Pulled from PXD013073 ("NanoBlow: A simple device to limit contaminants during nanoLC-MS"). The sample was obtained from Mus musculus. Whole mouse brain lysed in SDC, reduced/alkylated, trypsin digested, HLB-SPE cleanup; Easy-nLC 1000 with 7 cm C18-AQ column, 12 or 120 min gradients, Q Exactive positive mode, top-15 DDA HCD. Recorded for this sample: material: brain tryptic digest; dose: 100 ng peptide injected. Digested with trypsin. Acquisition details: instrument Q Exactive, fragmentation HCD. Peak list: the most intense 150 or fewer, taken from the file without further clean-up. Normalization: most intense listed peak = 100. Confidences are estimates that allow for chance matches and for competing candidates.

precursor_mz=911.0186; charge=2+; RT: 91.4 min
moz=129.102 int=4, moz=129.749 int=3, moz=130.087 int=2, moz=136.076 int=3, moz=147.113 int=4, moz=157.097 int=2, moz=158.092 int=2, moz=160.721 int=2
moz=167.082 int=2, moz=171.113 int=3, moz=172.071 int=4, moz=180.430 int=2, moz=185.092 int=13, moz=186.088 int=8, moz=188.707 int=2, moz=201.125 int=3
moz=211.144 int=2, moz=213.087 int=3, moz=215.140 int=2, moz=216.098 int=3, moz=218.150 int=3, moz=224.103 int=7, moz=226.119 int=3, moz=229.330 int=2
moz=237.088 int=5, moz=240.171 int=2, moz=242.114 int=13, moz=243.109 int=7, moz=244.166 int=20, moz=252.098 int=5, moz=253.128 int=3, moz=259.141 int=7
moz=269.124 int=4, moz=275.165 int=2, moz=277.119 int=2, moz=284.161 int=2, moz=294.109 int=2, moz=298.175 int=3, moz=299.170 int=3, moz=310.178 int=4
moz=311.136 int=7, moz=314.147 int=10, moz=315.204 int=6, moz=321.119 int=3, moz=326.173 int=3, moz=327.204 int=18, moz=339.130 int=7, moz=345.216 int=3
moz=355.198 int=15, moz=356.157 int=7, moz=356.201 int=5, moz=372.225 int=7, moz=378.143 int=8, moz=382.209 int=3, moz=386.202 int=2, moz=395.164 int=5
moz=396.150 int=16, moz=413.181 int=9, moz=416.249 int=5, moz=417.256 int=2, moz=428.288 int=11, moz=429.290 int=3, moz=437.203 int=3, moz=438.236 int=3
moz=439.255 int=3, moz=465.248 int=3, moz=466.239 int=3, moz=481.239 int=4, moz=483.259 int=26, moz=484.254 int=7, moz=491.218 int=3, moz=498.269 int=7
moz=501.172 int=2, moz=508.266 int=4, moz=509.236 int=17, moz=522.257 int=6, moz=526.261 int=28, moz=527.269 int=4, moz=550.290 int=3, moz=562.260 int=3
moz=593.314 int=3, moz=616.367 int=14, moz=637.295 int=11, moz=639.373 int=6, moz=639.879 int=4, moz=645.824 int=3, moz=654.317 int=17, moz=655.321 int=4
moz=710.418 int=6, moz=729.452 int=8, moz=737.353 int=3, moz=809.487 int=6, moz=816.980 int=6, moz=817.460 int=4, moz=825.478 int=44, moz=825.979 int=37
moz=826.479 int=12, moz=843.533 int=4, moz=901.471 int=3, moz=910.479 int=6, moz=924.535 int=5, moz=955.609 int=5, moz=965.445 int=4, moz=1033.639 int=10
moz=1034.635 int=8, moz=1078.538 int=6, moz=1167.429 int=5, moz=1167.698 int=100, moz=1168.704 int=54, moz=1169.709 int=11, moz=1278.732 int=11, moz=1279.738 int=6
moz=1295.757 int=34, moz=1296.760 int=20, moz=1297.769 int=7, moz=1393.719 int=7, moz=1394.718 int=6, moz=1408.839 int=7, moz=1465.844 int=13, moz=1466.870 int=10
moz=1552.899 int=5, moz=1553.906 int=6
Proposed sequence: GNPSGIQPDLLISLTAPK
Confidence: 98%
Modifications: none | Formula: C81H137N21O26 | Monoisotopic mass: 1820.0044 Da | Precursor error: +10.0 ppm | Intensity explained: 70% | Bond coverage: 13 of 17 | Source protein: NAD(P)H-hydrate epimerase (Naxe, Q8K4Z3) | Measured neutral mass: 1820.023 Da | Order not fixed by the main ion series: G1-N2, P8-D9, S13-L14
Peaks accounted for: 1167.698 = y11 | 1168.704 = y11 M+1 | 825.478 = y16++ | 825.979 = y16++ M+1 | 1295.757 = y12 | 526.261 = b6 | 483.259 = internal-PSGIQ | 1296.760 = y12 M+1 | 244.166 = y2 | 509.236 = b6-NH3 | 654.317 = b7 | 396.150 = b5-NH3 | 355.198 = internal-PSGI | 616.367 = y6 | 242.114 = internal-PSG | 185.092 = internal-PS | 826.479 = y16++ M+2 | 1169.709 = y11 M+2 | 1278.732 = y12-NH3 | 637.295 = b7-NH3 | 413.181 = b5 | 729.452 = y7 | 356.157 = b4 | 1408.839 = y13 | 498.269 = a6 | 1297.769 = y12 M+2 | 339.130 = b4-NH3 | 224.103 = internal-PSG-H2O | 1553.906 = y15 M+1 | 315.204 = y3 | 639.373 = y12-H2O++ | 1279.738 = y12-NH3 M+1 | 416.249 = y4 | 1552.899 = y15 | 955.609 = y9 | 252.098 = b3-NH3 | 356.201 = internal-PSGI M+1 | 395.164 = b5-H2O | 639.879 = y12-H2O++ M+1 | 172.071 = b2 | 655.321 = b7 M+1 | 147.113 = y1 | 269.124 = b3 | 527.269 = b6 M+1 | 129.102 = y1-H2O | 171.113 = internal-GI | 298.175 = y3-NH3 | 326.173 = internal-PDL | 439.255 = internal-PDLL | 299.170 = internal-GIQ | 226.119 = internal-QP | 201.125 = internal-IS | 213.087 = internal-PD | 386.202 = internal-SGIQ | 417.256 = y4 M+1 | 215.140 = internal-LT | 157.097 = internal-PS-CO | 167.082 = internal-PS-H2O | 130.087 = y1-NH3